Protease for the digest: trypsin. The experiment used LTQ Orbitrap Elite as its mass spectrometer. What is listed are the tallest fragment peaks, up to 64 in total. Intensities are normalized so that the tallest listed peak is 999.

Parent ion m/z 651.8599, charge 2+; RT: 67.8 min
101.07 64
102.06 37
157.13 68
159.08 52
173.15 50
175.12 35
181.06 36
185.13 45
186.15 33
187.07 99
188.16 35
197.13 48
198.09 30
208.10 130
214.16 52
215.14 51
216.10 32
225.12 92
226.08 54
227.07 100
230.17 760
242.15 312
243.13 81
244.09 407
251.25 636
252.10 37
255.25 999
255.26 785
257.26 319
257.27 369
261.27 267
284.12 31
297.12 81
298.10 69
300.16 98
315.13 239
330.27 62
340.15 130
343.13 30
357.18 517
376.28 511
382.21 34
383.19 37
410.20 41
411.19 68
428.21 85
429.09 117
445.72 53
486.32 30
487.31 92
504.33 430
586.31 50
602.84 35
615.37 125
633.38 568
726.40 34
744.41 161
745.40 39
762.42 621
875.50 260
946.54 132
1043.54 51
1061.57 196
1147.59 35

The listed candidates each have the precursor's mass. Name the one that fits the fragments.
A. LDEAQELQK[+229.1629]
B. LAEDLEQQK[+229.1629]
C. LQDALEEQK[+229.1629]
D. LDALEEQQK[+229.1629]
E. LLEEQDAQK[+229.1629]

Answer: C (LQDALEEQK[+229.1629]). The number of matched b and y ions is 2 for A, 3 for B, 10 for C, 3 for D and 2 for E.

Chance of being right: 99%
Matched peaks:
imm. Q	101.07
imm. E	102.06
internal AL-CO	157.13
internal DA-CO	159.08
internal AL	185.13
internal DA	187.07
a2	214.16
internal LE-CO	215.14
internal QD-CO	216.10
b2-NH3	225.12
cleaved tag	230.17
b2	242.15
internal LE	243.13
internal QD	244.09
internal DAL	300.16
internal QDA	315.13
b3-NH3	340.15
b3	357.18
y1	376.28
b4-H2O	410.20
b4-NH3	411.19
b4	428.21
y2-H2O	486.32
y2-NH3	487.31
y2	504.33
y8-H2O(2+)	586.31
y3-H2O	615.37
y3	633.38
y4-H2O	744.41
y4-NH3	745.40
y4	762.42
y5	875.50
y6	946.54
y7	1061.57